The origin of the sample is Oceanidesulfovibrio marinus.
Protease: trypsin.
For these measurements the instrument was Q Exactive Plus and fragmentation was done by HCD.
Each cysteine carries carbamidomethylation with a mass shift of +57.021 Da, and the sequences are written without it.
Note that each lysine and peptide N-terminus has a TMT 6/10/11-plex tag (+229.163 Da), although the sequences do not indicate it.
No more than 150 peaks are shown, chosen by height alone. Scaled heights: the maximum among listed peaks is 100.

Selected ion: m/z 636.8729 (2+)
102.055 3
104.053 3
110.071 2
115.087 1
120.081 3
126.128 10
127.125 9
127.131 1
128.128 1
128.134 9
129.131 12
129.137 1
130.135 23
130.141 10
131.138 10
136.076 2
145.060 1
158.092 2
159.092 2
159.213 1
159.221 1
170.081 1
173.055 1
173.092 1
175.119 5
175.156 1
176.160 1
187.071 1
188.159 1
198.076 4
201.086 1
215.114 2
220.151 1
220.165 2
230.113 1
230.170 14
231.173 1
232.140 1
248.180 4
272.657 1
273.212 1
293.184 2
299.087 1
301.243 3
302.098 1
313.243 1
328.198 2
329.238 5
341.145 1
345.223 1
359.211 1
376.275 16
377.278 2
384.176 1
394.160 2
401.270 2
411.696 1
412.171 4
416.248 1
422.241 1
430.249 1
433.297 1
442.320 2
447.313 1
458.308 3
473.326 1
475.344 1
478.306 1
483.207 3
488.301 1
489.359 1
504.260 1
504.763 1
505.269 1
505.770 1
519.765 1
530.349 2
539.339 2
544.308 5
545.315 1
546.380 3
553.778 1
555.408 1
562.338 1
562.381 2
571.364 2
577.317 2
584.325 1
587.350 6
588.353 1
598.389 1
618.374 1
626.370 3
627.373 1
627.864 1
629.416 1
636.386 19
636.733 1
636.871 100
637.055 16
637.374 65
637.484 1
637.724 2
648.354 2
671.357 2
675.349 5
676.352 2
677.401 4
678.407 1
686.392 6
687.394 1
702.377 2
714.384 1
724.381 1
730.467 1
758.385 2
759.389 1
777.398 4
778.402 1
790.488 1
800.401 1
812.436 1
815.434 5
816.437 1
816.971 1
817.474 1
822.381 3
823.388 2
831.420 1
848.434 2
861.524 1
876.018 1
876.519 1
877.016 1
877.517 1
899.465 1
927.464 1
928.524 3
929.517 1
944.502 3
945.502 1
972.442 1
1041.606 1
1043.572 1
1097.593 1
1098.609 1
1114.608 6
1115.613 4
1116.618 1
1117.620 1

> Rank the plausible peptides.
VLEDEILGR, 0.99

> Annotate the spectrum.
precursor 2+ 636.87
precursor 2+ 13C 637.37
reporter ion 130.14
cleaved tag 230.17
reporter ion 129.13
reporter ion 131.14
reporter ion 130.14
reporter ion 126.13
reporter ion 128.13
reporter ion 127.13
y5 587.35
b4 686.39
y1 175.12
b5 815.43
b1 329.24
y8 944.50
b6 928.52
imm E 102.06
a1 301.24
y4 458.31
y2-NH3 215.11
y1-NH3 158.09
b2 442.32
y3-NH3 328.20
b3 571.36
y6 702.38
y8 13C 945.50
b4 13C 687.39
b7 1041.61
y5 13C 588.35
cleaved tag 13C 231.17
reporter ion 128.13
y2 232.14
precursor-H2O 2+ 627.86
y7 831.42
b5 13C 816.44
reporter ion 129.14
reporter ion 127.13
y3 345.22

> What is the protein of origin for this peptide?
Chemotaxis protein CheA (DQK91_11015, A0A6P1ZHJ7), residues 273 to 281; the same sequence is also encoded elsewhere (other genes: 1).